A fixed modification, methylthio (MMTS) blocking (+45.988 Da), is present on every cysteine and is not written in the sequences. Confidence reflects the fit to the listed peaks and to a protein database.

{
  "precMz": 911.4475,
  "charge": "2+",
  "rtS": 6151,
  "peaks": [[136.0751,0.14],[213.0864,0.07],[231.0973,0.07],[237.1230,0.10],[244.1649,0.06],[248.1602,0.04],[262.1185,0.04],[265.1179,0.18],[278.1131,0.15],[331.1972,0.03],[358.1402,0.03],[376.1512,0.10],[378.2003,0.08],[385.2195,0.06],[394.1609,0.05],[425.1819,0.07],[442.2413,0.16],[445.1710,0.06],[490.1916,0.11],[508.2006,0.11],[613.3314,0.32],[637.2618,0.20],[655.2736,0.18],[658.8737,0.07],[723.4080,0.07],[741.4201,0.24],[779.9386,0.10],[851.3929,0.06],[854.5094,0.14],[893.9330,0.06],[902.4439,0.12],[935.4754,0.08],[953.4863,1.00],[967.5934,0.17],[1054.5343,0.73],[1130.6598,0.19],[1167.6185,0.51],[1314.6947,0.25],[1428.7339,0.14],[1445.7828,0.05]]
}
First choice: ETYNFLTPDLWGHTK, probability 99%
Mods: none; Calculated mass: 1820.8733 Da; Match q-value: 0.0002; Neutral mass: 1820.880 Da
Explained peaks:
136.0751: immonium Y
213.0864: b2-H2O+
231.0973: b2+
237.1230: internal-TY-CO
248.1602: y2+
262.1185: internal-NF
265.1179: internal-TY
278.1131: internal-YN
376.1512: b3-H2O+
385.2195: y3+
394.1609: b3+
425.1819: internal-YNF
442.2413: y4+
490.1916: b4-H2O+
508.2006: b4+
637.2618: b5-H2O+
655.2736: b5+
851.3929: b7-H2O+
902.4439: p-H2O++
935.4754: y8-H2O+
953.4863: y8+
1054.5343: y9+
1167.6185: y10+
1314.6947: y11+
1428.7339: y12+

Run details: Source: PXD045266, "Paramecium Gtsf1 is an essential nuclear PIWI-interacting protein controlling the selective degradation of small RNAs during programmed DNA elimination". The biological source of the sample is Paramecium triaurelia. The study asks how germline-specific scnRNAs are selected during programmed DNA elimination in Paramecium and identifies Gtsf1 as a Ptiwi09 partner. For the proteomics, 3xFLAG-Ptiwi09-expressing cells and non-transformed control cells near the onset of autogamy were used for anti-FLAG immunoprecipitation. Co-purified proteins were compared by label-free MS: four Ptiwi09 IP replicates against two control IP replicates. Recorded for this sample: strain: 51; material: whole cells; time: about 1.5 h before onset of autogamy; extract: anti-FLAG immunoprecipitation. Proteins were digested with trypsin. Spectrometer: LTQ Orbitrap Elite.